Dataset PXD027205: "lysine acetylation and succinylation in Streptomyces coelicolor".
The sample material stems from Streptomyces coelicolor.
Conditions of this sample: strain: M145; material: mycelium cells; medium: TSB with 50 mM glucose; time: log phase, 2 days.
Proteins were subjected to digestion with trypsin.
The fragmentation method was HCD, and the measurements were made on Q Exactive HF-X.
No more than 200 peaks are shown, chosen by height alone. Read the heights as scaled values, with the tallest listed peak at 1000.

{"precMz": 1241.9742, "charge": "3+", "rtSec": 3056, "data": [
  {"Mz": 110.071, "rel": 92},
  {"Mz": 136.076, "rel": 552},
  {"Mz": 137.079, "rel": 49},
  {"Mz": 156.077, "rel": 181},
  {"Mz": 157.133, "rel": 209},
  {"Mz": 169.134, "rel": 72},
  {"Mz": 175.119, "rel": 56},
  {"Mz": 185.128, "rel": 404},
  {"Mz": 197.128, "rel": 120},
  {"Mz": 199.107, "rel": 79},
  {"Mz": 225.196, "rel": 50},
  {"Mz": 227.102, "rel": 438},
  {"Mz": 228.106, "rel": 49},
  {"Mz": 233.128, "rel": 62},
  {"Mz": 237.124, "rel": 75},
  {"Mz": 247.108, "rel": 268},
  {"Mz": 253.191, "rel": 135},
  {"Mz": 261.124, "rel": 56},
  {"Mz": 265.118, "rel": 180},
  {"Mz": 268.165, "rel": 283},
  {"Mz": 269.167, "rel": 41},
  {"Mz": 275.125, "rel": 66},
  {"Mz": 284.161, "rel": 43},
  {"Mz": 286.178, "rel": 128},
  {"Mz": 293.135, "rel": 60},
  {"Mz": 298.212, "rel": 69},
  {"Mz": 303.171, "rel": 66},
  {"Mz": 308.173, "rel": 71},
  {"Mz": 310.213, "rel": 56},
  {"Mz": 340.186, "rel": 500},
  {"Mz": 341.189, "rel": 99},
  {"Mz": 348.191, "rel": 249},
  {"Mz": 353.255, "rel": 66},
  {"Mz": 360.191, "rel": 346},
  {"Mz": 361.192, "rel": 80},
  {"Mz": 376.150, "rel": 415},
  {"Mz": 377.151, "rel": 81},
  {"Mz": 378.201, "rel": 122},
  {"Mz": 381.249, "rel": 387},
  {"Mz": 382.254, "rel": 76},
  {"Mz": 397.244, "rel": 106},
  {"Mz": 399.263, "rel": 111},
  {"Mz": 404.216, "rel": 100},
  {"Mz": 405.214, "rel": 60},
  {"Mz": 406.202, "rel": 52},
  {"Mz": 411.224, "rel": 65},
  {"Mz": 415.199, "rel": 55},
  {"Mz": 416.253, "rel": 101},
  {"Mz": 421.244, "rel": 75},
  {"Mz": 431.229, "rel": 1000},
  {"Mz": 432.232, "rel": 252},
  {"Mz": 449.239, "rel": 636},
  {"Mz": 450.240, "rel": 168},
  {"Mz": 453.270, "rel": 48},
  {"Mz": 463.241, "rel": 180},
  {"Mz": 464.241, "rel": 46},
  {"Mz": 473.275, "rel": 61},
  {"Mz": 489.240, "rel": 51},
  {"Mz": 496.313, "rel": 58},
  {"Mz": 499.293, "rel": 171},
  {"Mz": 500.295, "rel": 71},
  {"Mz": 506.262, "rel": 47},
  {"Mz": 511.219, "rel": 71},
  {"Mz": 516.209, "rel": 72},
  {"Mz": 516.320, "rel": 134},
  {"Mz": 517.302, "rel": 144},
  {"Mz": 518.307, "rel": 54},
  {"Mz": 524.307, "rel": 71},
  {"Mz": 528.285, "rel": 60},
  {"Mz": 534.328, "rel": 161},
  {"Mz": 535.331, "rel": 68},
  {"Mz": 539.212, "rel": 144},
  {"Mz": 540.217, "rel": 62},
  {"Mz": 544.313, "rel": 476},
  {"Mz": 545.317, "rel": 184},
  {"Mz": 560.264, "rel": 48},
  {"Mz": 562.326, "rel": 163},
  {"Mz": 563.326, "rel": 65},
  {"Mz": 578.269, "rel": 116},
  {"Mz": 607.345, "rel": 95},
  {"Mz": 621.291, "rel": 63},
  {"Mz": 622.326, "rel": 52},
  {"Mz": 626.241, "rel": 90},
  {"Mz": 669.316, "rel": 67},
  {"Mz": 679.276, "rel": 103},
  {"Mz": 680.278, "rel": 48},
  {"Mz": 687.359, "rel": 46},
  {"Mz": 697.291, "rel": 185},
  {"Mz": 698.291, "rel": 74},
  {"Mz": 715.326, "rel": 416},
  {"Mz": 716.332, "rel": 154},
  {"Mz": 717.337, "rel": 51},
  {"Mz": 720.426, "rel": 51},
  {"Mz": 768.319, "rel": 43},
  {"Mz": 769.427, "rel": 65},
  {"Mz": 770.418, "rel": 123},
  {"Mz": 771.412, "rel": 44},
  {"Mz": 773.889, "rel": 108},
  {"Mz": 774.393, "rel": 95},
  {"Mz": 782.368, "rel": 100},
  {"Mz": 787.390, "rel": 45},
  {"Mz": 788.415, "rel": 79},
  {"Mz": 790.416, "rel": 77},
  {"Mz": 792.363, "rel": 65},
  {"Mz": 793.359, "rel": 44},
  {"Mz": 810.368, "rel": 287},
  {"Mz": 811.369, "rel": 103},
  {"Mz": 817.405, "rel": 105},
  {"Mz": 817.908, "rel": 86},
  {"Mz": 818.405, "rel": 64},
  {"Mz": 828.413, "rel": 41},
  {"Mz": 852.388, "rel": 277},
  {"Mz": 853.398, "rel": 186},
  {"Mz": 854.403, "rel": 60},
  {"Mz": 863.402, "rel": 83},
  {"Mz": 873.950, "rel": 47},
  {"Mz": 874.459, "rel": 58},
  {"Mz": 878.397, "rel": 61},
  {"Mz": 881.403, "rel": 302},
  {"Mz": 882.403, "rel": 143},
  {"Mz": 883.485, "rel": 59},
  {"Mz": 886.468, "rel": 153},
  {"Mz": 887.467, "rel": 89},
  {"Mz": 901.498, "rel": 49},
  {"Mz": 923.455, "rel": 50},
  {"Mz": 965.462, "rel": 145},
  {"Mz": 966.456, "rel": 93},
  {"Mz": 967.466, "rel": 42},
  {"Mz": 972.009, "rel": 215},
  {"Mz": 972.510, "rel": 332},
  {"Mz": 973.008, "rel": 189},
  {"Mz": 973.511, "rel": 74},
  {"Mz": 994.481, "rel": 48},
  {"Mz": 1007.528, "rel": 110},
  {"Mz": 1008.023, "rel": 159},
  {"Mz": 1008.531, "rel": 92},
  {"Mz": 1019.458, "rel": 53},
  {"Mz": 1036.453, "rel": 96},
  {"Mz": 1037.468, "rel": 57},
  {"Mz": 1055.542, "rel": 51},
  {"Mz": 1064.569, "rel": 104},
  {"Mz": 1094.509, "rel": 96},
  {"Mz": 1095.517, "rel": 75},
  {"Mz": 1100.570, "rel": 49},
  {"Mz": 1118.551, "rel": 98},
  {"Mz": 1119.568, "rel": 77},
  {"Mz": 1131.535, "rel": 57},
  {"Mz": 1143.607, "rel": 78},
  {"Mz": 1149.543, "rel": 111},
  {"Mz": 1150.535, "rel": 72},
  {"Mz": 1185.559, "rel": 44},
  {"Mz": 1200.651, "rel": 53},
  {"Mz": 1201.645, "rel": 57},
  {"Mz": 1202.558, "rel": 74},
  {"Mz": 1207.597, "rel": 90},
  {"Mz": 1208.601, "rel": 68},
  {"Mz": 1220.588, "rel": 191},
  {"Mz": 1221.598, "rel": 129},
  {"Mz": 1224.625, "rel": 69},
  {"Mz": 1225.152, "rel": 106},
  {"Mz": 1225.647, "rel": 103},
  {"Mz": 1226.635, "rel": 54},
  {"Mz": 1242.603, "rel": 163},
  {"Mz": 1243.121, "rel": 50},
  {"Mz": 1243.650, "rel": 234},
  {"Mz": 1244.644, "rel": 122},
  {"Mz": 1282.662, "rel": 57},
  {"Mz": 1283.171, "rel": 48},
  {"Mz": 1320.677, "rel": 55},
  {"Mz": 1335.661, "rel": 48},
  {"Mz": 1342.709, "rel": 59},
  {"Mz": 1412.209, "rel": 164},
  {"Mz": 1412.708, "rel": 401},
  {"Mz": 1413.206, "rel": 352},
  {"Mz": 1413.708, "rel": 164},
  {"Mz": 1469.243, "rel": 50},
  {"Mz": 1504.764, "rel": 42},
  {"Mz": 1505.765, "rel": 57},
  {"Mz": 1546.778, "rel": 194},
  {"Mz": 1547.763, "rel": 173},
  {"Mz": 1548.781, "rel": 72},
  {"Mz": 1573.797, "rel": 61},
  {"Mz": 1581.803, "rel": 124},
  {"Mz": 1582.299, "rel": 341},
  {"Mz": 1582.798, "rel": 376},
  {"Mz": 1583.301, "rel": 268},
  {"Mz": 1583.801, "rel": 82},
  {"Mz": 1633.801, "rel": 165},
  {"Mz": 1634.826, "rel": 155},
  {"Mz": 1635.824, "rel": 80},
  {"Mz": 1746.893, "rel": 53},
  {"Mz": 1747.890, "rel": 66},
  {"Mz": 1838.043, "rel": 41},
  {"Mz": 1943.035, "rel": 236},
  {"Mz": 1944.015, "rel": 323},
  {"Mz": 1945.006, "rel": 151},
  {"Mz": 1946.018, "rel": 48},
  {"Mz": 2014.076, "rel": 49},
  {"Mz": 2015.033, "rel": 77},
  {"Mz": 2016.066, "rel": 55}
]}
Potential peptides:
#1 ALYTLPELPYDYSALAPVISPEIIELHHDK[Acetyl]HH (confidence 99%)
PTMs: acetylation on K30
Molecular formula: C174H259N41O50
Theoretical neutral mass: 3722.8984 Da
Explained intensity: 66%
Backbone bonds with an ion: 22 of 31
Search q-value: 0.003
Source protein: Superoxide dismutase (sodF2, Q7AKR0)
Termini: one end was not made by the enzyme
Order not shown by the fragments: A1-L2, P6-E7, P9-D11, Y12-L15, P17-V18, P21-E22
Peaks accounted for: 156.077 [y1] | 293.135 [y2] | 463.241 [y3] | 578.269 [y4] | 715.326 [y5] | 852.388 [y6] | 965.462 [y7] | 1094.509 [y8] | 1207.597 [y9] | 1320.677 [y10] | 1546.778 [y12] | 773.889 [y12^2+] | 1633.801 [y13] | 817.405 [y13^2+] | 1746.893 [y14] | 873.950 [y14^2+] | 1943.035 [y16] | 972.009 [y16^2+] | 2014.076 [y17] | 1007.528 [y17^2+] | 1224.625 [y21^2+] | 1412.209 [y24^2+] | 1581.803 [y27^2+] | 185.128 [b2] | 348.191 [b3] | 449.239 [b4] | 562.326 [b5] | 788.415 [b7] | 901.498 [b8] | 275.125 [y2-18] | 560.264 [y4-18] | 1055.542 [y18-17^2+] | 431.229 [b4-18] | 544.313 [b5-18] | 770.418 [b7-18] | 883.485 [b8-18] | 1143.607 [b10-18] | 157.133 [a2] | 421.244 [a4] | 534.328 [a5] | 169.134 [internal PV-28] | 197.128 [internal PV] | 199.107 [internal PE-28] | 227.102 [internal PE] | 233.128 [internal PY-28] | 237.124 [internal YT-28] | 247.108 [internal YT-18] | 261.124 [internal PY] | 265.118 [internal YT] | 268.165 [internal APV] | 308.173 [internal K[Acetyl]H] | 310.213 [internal PVI] | 340.186 [internal LPE] | 360.191 [internal LYT-18] | 376.150 [internal PYD] | 378.201 [internal LYT] | 381.249 [internal LAPV] | 397.244 [internal PVIS] | 453.270 [internal LPEL] | 539.212 [internal PYDY] | 626.241 [internal PYDYS] | 110.071 [immonium H] | 136.076 [immonium Y] | 137.079 [immonium Y isotope] | 228.106 [internal PE isotope] | 269.167 [internal APV isotope] | 341.189 [internal LPE isotope] | 361.192 [internal LYT-18 isotope] | 377.151 [internal PYD isotope] | 382.254 [internal LAPV isotope] | 432.232 [b4-18 isotope] | 450.240 [b4 isotope] | 464.241 [y3 isotope] | 535.331 [a5 isotope] | 540.217 [internal PYDY isotope] | 545.317 [b5-18 isotope] | 563.326 [b5 isotope] | 716.332 [y5 isotope] | 717.337 [y5 2nd isotope] | 774.393 [y12^2+ isotope] | 817.908 [y13^2+ isotope] | 818.405 [y13^2+ 2nd isotope] | 853.398 [y6 isotope] | 854.403 [y6 2nd isotope] | 874.459 [y14^2+ isotope] | 972.510 [y16^2+ isotope] | 973.008 [y16^2+ 2nd isotope] | 973.511 [y16^2+ 3rd isotope] | 1008.023 [y17^2+ isotope] | 1008.531 [y17^2+ 2nd isotope] | 1095.517 [y8 isotope] | 1208.601 [y9 isotope] | 1412.708 [y24^2+ isotope] | 1413.206 [y24^2+ 2nd isotope] | 1413.708 [y24^2+ 3rd isotope] | 1582.299 [y27^2+ isotope] | 1582.798 [y27^2+ 2nd isotope] | 1583.301 [y27^2+ 3rd isotope] | 1747.890 [y14 isotope]